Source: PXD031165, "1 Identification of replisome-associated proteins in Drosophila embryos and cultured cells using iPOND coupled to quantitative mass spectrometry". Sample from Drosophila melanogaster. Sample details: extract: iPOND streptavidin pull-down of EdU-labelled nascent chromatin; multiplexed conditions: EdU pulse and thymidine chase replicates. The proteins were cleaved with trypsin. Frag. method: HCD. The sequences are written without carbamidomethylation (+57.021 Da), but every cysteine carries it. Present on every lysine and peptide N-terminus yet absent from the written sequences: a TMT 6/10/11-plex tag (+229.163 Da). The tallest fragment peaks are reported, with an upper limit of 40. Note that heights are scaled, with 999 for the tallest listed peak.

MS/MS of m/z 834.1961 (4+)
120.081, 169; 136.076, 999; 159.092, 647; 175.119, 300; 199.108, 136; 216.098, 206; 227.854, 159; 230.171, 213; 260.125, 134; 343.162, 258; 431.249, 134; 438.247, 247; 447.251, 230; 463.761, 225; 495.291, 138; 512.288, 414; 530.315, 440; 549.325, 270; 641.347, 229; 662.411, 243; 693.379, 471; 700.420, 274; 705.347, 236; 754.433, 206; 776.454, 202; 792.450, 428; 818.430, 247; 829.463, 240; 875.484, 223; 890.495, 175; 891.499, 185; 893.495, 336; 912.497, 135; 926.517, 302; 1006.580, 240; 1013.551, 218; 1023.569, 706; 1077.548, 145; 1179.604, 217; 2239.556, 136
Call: SNVYVTLLNDLYSVSQADVPPEMAPLIR [90%]
Molecular formula: C147[13C]4H242N35[15N]O46S
Precursor mass error: +0.7 ppm
Intensity explained: 58%
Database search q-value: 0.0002
From protein: Lipid scramblase CLPTM1L (Dmel\CG4332, Q9VYG3)
Position in protein: 176-203
Measured neutral mass: 3332.755 Da
Annotation: 175.12 = y1+, 700.42 = y6+, 829.46 = y7+, 926.52 = y8+, 463.76 = y8++, 1023.57 = y9+, 512.29 = y9++, 431.25 = b2+, 530.32 = b3+, 693.38 = b4+, 792.45 = b5+, 893.50 = b6+, 1006.58 = b7+, 875.48 = b6-H2O+, 216.10 = int(SQ), 343.16 = int(LND), 136.08 = imm. Y, 230.17 = tag ion